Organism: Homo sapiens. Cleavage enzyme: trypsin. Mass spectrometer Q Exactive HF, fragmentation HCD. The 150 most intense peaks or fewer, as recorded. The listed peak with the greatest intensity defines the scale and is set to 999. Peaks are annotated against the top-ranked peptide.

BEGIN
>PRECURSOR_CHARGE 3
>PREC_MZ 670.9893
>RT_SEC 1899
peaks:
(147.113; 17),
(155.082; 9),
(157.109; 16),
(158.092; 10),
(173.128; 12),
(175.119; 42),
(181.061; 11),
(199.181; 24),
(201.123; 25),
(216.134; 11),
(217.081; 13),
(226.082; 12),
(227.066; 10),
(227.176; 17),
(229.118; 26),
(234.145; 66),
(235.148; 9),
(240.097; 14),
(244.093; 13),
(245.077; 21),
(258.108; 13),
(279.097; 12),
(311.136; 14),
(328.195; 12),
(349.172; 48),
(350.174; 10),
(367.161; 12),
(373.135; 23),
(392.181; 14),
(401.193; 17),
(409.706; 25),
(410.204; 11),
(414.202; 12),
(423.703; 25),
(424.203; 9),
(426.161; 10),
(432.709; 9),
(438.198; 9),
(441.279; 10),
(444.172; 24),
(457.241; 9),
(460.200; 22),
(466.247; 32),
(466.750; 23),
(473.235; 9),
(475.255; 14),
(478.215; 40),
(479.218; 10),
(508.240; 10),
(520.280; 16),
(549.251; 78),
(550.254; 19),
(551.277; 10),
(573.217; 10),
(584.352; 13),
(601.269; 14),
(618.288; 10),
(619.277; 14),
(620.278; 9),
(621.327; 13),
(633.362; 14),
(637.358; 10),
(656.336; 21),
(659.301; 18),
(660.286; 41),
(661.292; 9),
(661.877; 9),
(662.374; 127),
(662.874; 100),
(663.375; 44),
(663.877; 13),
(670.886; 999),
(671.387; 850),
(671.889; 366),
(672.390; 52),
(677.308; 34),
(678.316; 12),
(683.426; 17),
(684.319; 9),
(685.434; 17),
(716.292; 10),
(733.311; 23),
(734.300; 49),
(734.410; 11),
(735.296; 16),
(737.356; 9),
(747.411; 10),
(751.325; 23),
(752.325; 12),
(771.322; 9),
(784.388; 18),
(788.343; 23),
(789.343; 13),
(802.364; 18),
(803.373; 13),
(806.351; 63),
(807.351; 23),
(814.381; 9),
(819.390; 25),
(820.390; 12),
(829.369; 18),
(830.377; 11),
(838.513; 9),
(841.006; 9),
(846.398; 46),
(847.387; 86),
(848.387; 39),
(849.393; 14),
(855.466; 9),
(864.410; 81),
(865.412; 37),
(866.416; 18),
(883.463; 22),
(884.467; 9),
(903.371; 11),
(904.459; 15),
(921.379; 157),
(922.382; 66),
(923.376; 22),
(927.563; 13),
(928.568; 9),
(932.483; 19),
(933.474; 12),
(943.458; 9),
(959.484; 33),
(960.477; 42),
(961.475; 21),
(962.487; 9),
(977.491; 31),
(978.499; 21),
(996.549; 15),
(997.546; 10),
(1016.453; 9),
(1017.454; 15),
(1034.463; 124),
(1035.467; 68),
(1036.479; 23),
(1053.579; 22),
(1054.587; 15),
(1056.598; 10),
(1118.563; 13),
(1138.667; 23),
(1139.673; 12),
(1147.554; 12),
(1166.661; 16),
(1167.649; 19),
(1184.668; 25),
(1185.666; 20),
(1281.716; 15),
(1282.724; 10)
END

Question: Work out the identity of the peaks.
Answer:
y1 +K: 147.113
y2 +S: 234.145
y3 +D: 349.172
y4 +E: 478.215
y5 +A: 549.251
y6 +Q: 677.308
y7 +E: 806.351
y8 +D: 921.379
y9 +L: 1034.463
y10 +I: 1147.554
b2 +QD: 244.093
b4 +TK: 473.235
b6 +YD: 751.325
b7 +L: 864.410
b7²⁺: 432.709
b8 +I: 977.491
y2-H2O: 216.134
y4-H2O: 460.200
y6-H2O: 659.301
y6-NH3: 660.286
y7-H2O: 788.343
y8-H2O: 903.371
y9-H2O: 1016.453
b2-H2O: 226.082
b2-NH3: 227.066
b5-H2O: 618.288
b5-NH3: 619.277
b6-H2O: 733.311
b6-NH3: 734.300
b6-H2O²⁺: 367.161
b7-H2O: 846.398
b7-NH3: 847.387
b7-H2O²⁺: 423.703
b8-H2O: 959.484
internal-LI-CO: 199.181
internal-DL-CO: 201.123
internal-DT: 217.081
internal-LI: 227.176
internal-DL: 229.118
internal-EQ-H2O: 240.097
internal-DE: 245.077
internal-EQ: 258.108
internal-YD: 279.097
internal-DEQ: 373.135
internal-YDL: 392.181
internal-DEQA: 444.172
internal-DTKY: 508.240
internal-KYDL: 520.280
y2 M+1: 235.148
y3 M+1: 350.174
b7-H2O²⁺ M+1: 424.203
y4 M+1: 479.218
y5 M+1: 550.254
b5-NH3 M+1: 620.278
y6-NH3 M+1: 661.292
y6 M+1: 678.316
b6 M+1: 752.325
y7-H2O M+1: 789.343
y7 M+1: 807.351
b7-NH3 M+1: 848.387
b7-NH3 M+2: 849.393
b7 M+1: 865.412
b7 M+2: 866.416
y8 M+1: 922.382
b8 M+1: 978.499
y9 M+1: 1035.467
y9 M+2: 1036.479

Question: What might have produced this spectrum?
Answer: QDTKYDLILDEQAEDSK
Match probability: 99%

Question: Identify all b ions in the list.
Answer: b2, b4, b6, b7 and b8.